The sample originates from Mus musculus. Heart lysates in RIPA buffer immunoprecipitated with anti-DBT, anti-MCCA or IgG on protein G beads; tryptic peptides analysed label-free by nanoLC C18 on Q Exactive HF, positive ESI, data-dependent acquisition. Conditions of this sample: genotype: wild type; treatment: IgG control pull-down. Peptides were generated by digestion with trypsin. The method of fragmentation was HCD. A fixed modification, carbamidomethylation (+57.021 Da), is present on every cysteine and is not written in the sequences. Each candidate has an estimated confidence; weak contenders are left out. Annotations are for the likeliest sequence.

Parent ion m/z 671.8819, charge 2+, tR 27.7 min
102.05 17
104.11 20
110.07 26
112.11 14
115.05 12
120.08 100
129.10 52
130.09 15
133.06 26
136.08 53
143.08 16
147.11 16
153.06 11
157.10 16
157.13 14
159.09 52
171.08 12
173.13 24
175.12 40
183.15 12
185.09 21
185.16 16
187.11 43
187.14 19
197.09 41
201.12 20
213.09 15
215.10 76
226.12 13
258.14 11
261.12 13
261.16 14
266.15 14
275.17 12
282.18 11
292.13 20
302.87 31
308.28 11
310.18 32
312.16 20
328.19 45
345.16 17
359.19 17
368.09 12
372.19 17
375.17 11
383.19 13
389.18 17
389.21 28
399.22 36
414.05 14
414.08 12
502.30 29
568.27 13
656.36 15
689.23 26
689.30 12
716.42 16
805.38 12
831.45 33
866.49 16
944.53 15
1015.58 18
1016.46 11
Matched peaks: y1-H2O at 129.10, y1-NH3 at 130.09, y1 at 147.11, a2 at 187.11, b2-H2O at 197.09, b2 at 215.10, y2-NH3 at 258.14, y2 at 275.17, b3-H2O at 310.18, b3 at 328.19, y3-NH3 at 372.19, y3 at 389.21, b4 at 399.22, y4 at 502.30, y6 at 716.42, y7 at 831.45, y8 at 944.53, y9 at 1015.58
Candidates, best first: {"(+42.01)-TAIAIDTILNQK": "90%"}
PTMs: acetylation on the N-terminus
Formula: C59H103N15O20
Theoretical neutral mass: 1341.7504 Da
Cleavages seen: 9 of 11
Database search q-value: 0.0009
Source protein: ATP synthase subunit alpha (Q3U452)
Position in protein: 178-189
Organism: Mus musculus